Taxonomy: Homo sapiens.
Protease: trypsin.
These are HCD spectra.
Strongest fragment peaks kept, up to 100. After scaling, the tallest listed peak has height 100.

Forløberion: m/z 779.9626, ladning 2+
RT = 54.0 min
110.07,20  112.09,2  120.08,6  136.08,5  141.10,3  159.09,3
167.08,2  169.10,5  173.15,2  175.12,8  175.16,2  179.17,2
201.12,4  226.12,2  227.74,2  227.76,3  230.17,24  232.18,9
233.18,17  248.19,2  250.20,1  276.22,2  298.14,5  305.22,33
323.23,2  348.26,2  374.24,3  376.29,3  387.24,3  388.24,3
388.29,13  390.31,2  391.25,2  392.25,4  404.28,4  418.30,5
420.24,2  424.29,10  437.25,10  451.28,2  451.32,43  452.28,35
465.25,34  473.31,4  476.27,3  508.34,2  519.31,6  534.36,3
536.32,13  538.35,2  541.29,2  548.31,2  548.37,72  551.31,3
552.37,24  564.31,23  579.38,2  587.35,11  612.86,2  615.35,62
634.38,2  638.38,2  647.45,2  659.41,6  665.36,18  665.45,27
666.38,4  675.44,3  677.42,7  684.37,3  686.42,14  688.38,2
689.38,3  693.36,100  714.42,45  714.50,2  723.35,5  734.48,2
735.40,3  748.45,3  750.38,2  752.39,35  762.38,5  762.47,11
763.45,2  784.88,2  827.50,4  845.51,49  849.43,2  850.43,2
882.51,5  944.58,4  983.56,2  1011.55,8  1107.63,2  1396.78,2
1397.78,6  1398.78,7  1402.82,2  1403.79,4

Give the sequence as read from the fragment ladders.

The precursor ion at m/z 779.9626 carries charge 2+, so its neutral mass is 1557.911 Da.

Start at 19.018 (water plus a proton) and follow the y series from the C-terminus:
y1 451.32: +432.30 = K(+304.21)
y2 548.37: +97.05 = P
y3 677.42: +129.05 = E
y4 748.45: +71.03 = A
y5 845.51: +97.06 = P
y6 944.58: +99.07 = V
y7 1107.63: +163.05 = Y
Gap between the last y ion and the whole peptide (MH+): 451.29 = F with the terminal +304.21

b ions, from the N-terminus, starting at a proton (1.007):
b1 452.28: +451.27 = F with the terminal +304.21
b2 615.35: +163.07 = Y
b3 714.42: +99.07 = V
b5 882.51: +168.09 = perhaps A + P (order unknown)
b6 1011.55: +129.04 = E
From the last b ion to the whole peptide (MH+ - H2O): 529.36 = perhaps K(+304.21) + P (order unknown)

The peptide matched here is [TMTpro]-FYVPAEPK[TMTpro]; its mass is calculated as 1557.905 Da.

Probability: 99%
Assigned peaks: imm. F = 120.08, imm. Y = 136.08, int(PAE) = 298.14, tag ion = 305.22, a(1) = 424.29, y(1) = 451.32, b(1) = 452.28, y(2) = 548.37, a(2) = 587.35, b(2) = 615.35, y(3)-H2O = 659.41, y(3) = 677.42, a(3) = 686.42, b(3) = 714.42, y(4) = 748.45, y(5)-H2O = 827.50, y(5) = 845.51, b(5) = 882.51, y(6) = 944.58, a(6) = 983.56, b(6) = 1011.55, y(7) = 1107.63